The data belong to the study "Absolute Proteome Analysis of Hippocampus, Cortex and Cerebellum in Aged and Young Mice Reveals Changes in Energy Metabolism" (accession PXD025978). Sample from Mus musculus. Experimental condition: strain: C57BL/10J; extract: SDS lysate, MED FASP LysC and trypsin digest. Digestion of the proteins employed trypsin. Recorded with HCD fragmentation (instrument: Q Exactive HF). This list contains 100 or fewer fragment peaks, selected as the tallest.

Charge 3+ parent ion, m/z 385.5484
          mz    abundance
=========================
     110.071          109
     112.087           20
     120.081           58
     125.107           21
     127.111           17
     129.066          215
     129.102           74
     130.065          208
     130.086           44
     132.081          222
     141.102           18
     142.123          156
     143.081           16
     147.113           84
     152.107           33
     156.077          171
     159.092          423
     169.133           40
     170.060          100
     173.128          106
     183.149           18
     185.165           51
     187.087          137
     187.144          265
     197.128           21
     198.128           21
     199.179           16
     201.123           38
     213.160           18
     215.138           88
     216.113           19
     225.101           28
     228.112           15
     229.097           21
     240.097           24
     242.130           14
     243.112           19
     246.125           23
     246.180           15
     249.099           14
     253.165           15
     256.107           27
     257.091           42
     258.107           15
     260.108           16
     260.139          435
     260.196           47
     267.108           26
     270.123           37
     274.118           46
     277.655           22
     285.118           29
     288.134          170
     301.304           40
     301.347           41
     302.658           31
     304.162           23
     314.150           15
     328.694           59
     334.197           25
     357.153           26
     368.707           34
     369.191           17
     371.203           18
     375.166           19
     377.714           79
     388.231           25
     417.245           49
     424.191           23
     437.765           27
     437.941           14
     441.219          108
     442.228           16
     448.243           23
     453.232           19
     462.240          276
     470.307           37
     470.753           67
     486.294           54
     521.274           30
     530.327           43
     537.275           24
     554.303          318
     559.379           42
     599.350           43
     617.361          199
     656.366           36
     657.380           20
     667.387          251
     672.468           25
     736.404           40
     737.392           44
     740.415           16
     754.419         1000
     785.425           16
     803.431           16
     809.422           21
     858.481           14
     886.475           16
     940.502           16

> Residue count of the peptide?
Its length is 9 residues.

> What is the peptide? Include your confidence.
ITWSIIREH 99%

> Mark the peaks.
  754.419 y6
  260.139 TW-CO internal
  159.092 imm. W
  554.303 y4
  462.240 y7-NH3^2
  187.144 a2
  667.387 y5
  156.077 y1
  288.134 TW internal
  110.071 imm. H
  441.219 y3
  173.128 SI-CO internal
  215.138 b2
  377.714 y6^2
  470.753 y7^2
  274.118 WS internal
  737.392 y6-NH3
  736.404 y6-H2O
  201.123 SI internal
  270.123 TW-H2O internal
  470.307 SIIR internal
  368.707 y6-H2O^2
  521.274 y8^2
  285.118 y2
  256.107 WS-H2O internal
  357.153 TWS-H2O internal
  267.108 y2-H2O
  334.197 y5^2
  537.275 y4-NH3
  424.191 y3-NH3
  246.125 WS-CO internal
  277.655 y4^2
  197.128 b2-H2O
  112.087 imm. R-NH3
  375.166 TWS internal
  940.502 y7

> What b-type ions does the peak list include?
b2.

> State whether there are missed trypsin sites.
The enzyme failed to cut after R7, giving a count of 1.